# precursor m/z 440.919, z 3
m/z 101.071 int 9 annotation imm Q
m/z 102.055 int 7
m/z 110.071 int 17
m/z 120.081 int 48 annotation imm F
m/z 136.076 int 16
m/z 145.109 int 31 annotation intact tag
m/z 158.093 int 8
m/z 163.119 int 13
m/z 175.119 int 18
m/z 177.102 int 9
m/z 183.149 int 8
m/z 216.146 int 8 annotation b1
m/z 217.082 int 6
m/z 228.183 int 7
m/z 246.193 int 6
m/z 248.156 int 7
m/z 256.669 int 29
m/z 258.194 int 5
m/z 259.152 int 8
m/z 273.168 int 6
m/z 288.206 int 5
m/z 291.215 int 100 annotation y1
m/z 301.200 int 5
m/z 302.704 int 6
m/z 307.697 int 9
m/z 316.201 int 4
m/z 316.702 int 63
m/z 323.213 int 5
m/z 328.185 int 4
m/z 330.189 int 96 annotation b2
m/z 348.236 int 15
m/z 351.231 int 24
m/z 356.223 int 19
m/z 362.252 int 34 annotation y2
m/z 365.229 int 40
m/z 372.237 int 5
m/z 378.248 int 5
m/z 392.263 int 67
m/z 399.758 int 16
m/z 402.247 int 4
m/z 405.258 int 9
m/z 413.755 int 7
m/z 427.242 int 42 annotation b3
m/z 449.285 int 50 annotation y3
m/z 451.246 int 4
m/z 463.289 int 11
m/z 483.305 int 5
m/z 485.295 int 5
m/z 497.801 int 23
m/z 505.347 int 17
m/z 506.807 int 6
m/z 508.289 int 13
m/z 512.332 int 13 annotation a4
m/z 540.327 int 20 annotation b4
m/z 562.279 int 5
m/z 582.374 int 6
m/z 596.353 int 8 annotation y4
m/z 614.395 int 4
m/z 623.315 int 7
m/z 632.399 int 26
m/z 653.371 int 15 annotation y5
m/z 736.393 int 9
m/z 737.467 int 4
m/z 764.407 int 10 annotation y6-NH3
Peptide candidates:
- [iTRAQ4plex]-ANPIQGFSAK[iTRAQ4plex] (prob. 0.90)
Modified residues: an iTRAQ 4-plex tag on the N-terminus and an iTRAQ 4-plex tag on K10
Calculated monoisotopic mass: 1319.7441 Da
Matched intensity: 44%
Bond coverage: 9 of 9
Residues the ladder does not order: none

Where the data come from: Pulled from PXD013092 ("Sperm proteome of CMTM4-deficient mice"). The sample was obtained from Mus musculus. Enzymatic digestion was performed using trypsin. Data were collected on Q Exactive.